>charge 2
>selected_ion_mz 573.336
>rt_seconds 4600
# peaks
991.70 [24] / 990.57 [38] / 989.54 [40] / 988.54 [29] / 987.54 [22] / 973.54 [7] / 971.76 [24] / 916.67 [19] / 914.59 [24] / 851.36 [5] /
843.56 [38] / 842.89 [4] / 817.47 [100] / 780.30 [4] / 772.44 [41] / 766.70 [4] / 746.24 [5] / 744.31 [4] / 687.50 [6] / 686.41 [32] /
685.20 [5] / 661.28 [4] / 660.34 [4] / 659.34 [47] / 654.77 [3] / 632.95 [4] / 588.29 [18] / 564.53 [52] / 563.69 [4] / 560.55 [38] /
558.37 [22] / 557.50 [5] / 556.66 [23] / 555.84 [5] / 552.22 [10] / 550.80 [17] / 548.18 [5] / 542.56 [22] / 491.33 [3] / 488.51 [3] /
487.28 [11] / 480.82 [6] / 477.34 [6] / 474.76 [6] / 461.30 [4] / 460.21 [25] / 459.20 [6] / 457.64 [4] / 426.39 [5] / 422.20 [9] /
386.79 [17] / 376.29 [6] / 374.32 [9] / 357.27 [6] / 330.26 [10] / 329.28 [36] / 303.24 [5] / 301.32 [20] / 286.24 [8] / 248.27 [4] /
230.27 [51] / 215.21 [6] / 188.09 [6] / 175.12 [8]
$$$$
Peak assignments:
- 175.12: y1
- 215.21: y2-17
- 286.24: y3-17
- 301.32: a1
- 303.24: y3
- 329.28: b1
- 357.27: y4-17
- 374.32: y4
- 460.21: b2
- 461.30: b2 M+1
- 487.28: y5
- 558.37: y6
- 560.55: a3
- 564.53: precursor-18^2
- 588.29: b3
- 659.34: b4
- 660.34: b4 M+1
- 686.41: y7
- 687.50: y7 M+1
- 772.44: b5
- 817.47: y8
- 843.56: b6
- 914.59: b7
Leading candidate: (tmt)-VMQAIAAGR, near certain
PTMs: a TMT 6/10/11-plex tag on the N-terminus; Chemical formula: C46[13C]4H89N14[15N]O13S; Calculated mass: 1144.6590 Da; Intensity explained: 54%; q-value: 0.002; Protein: Uncharacterized protein (PAPYR_671, A0ABQ8UVR6); Stretches of unproven order: none

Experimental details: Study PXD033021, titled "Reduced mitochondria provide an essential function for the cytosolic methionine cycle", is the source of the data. The sample analysed here came from Paratrimastix pyriformis. Differential centrifugation fractions (9 pellets plus cytosol); SP3 trypsin digestion; TMT10plex labelling; pooled and high-pH reversed-phase fractionated into 8 fractions; nanoLC on 50 cm EASY-Spray column, Orbitrap Fusion SPS-MS3. Sample details: material: cells; tmt channels: differential centrifugation subcellular fractions (LOPIT). Digested with trypsin. MS/MS on Orbitrap Fusion, fragmentation by CID. Fragment tolerance: 0.5 m/z.